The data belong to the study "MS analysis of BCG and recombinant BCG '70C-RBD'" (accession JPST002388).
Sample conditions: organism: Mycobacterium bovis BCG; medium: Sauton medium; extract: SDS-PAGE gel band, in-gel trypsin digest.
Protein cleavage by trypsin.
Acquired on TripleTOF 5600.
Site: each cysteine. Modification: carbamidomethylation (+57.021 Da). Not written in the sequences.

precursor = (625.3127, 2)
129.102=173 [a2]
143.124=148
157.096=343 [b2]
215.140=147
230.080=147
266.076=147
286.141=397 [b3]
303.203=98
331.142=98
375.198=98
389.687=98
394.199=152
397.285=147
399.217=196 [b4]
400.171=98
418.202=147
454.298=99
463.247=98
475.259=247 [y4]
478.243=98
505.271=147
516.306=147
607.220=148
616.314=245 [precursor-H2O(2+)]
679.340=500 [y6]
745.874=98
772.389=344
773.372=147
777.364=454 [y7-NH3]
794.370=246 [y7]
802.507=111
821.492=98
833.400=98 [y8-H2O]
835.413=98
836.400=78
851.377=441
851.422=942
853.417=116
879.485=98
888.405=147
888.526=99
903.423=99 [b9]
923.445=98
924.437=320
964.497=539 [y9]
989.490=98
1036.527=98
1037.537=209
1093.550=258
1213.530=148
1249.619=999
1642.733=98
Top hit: GVEIGDGFQTAR - 99%
Mods: none
Calculated mass: 1248.6099 Da
Precursor mass error: +0.8 ppm
Intensity explained: 32%
Backbone bonds with an ion: 7 of 11
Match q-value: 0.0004
Residues whose order the peaks leave open: G1-V2, G7-F8, T10-R12